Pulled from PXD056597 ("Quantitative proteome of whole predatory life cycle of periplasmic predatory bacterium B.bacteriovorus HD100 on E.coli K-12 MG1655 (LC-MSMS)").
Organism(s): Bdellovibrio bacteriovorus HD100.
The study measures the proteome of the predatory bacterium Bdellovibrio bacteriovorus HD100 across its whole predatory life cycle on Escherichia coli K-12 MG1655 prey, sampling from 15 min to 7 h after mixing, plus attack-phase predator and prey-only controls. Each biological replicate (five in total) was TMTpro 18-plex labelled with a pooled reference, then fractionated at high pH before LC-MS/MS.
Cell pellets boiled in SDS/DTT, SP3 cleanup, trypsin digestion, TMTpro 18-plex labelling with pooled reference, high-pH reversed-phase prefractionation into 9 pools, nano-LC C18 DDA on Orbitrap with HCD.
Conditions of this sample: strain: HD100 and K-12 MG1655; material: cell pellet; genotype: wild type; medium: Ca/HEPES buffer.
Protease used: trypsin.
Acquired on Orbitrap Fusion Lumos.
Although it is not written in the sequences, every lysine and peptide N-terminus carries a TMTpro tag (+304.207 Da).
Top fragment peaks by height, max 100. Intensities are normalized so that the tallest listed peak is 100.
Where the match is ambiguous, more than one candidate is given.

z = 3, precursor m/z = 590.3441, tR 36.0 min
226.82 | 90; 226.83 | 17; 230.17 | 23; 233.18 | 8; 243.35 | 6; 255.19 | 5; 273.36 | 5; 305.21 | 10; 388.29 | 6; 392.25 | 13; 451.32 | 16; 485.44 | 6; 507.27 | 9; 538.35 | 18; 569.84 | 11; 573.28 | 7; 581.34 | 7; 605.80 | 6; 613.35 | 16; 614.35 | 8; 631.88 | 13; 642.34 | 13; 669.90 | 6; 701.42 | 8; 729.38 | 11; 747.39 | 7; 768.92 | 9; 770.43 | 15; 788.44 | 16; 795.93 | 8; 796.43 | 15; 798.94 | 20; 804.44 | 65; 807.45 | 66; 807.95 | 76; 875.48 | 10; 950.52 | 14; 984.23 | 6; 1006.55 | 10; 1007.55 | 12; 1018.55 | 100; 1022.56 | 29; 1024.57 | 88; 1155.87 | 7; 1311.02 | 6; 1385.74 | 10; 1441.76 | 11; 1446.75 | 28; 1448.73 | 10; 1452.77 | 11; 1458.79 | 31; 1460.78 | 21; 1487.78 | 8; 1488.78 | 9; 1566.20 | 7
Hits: {"SDKAQSLQQR": "fairly high"}
Calculated mass: 1768.0088 Da; Precursor error: +0.9 ppm; Explained intensity: 7%; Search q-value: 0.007
Fragment ions:
305.21  intact tag
392.25  b1
507.27  b2
569.84  b5++
613.35  b6++
631.88  y8++
669.90  b7++